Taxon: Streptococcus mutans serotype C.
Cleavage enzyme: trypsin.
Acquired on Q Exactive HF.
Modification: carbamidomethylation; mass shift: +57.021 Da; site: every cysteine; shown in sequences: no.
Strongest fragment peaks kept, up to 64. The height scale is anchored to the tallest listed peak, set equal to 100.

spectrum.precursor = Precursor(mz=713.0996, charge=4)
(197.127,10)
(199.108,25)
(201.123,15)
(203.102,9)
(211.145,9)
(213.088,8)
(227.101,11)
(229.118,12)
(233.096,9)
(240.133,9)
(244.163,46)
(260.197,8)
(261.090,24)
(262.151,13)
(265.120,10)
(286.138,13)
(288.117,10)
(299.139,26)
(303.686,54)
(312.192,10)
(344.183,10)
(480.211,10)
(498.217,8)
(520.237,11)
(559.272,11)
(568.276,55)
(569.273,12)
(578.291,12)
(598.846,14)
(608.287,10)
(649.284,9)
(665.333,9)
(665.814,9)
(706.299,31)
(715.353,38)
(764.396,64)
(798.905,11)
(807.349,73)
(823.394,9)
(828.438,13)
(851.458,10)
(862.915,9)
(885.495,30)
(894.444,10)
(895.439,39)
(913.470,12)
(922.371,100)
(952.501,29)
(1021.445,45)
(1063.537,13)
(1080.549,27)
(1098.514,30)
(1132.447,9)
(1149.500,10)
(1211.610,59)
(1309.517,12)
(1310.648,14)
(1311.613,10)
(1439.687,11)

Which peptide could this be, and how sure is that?
KFYEPVMETEGVEVMQTSYQTKPK (0.99)

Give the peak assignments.
201.123 is y5+++ | 244.163 is y2 | 286.138 is internal-EGV | 288.117 is internal-TEG | 480.211 is internal-QTSY | 568.276 is b4 | 665.333 is b5 | 764.396 is b6 | 851.458 is y7 | 862.915 is y15++ | 895.439 is b7 | 913.470 is y16++ | 952.501 is y8 | 1063.537 is y9-NH3 | 1080.549 is y9 | 1211.610 is y10 | 1311.613 is b11

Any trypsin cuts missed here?
Cleavage was missed after K1, for a total of 1.

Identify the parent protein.
ATP-dependent helicase/nuclease subunit A (addA, Q8DT76), residues 1016 to 1039.